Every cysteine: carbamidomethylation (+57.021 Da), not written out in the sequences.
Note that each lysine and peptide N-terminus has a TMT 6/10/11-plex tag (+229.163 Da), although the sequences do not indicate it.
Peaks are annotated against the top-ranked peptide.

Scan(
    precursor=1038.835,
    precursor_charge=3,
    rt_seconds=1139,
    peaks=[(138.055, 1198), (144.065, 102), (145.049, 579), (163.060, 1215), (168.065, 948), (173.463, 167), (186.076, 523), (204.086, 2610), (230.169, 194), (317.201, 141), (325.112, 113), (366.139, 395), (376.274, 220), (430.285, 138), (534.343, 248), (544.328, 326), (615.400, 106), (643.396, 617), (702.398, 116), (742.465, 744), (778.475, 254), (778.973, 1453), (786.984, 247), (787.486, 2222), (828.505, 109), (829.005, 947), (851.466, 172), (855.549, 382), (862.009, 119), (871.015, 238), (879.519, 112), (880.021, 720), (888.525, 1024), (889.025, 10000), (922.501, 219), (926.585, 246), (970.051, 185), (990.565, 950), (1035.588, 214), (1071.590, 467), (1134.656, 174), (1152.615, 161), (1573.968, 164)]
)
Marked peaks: 376.274 is y1+ | 534.343 is y3+ | 317.201 is b1+ | 430.285 is b2+ | 544.328 is b3+ | 643.396 is b4+ | 742.465 is b5+ | 855.549 is b6+ | 926.585 is b7+ | 702.398 is y5-NH3+ | 615.400 is a4+ | 138.055 is oxonium HexNAc fragment | 144.065 is oxonium HexNAc fragment | 168.065 is oxonium HexNAc-2H2O | 186.076 is oxonium HexNAc-H2O | 204.086 is oxonium HexNAc | 366.139 is oxonium HexHexNAc | 787.486 is Y0++ | 889.025 is Y1++ | 990.565 is Y2++ | 1071.590 is Y3++ | 1152.615 is Y4++ | 1573.968 is Y0+ | 230.169 is intact tag
Candidates, best first:
* SLNVVLAN[Glycan:HexNAc2Hex7]GTK - strong
Explained intensity: 74% | Bond coverage: 9 of 10 | Source protein: Putative FAD binding protein (CTHT_0046740, G0S9Q6) | Protein positions: 209-219 | Species: Chaetomium thermophilum | Neutral mass: 3113.483 Da

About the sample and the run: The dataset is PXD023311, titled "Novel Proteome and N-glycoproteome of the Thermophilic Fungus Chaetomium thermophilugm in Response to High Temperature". The sample analysed here came from Thermochaetoides thermophila. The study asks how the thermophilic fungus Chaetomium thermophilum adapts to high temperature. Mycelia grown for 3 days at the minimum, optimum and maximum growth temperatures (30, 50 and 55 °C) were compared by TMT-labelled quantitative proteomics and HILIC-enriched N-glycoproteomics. Cleavage enzyme: trypsin. Run on Q Exactive Plus, fragmented with HCD.